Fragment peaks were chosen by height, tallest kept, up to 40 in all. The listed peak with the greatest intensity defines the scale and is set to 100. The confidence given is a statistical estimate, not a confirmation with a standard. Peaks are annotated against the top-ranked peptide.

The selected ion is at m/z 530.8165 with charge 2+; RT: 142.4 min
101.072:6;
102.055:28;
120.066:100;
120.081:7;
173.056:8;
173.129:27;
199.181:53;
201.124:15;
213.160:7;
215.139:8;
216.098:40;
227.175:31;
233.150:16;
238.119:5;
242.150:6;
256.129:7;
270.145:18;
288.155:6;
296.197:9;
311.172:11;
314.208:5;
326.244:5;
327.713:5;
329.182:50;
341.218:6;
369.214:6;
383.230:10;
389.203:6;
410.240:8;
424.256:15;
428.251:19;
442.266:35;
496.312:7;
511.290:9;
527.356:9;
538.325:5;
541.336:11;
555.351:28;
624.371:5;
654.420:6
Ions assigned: 101.07 -> imm(Q) | 102.06 -> y1-H2O | 120.07 -> y1 | 173.13 -> internal IS-CO | 199.18 -> a2 | 201.12 -> internal IS | 213.16 -> internal IV | 215.14 -> y2-H2O | 216.10 -> internal SQ | 227.18 -> b2 | 233.15 -> y2 | 242.15 -> internal QI | 270.15 -> internal SSI-H2O | 288.16 -> internal SSI | 296.20 -> b3-H2O | 311.17 -> internal ISQ-H2O | 314.21 -> b3 | 329.18 -> internal ISQ | 341.22 -> internal QIV | 389.20 -> y4-H2O | 424.26 -> b4-H2O | 428.25 -> internal SQIV | 442.27 -> b4 | 527.36 -> a5 | 538.33 -> b5-NH3 | 555.35 -> b5 | 654.42 -> b6
Match: LISQIVSSIT - 99%
Modified residues: none
Molecular formula: C47H85N11O16
Calculated monoisotopic mass: 1059.6176 Da
Precursor mass error: +0.8 ppm
Explained intensity: 86%
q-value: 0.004
Precursor neutral mass: 1059.618 Da
Specificity: one end was not made by the enzyme

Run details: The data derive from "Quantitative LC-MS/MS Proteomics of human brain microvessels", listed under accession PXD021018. Sample species: Homo sapiens. Recorded for this sample: material: brain microvessels; extract: tryptic peptides (FASP). Peptides were produced with trypsin as the protease. Measured on Q Exactive HF (HCD).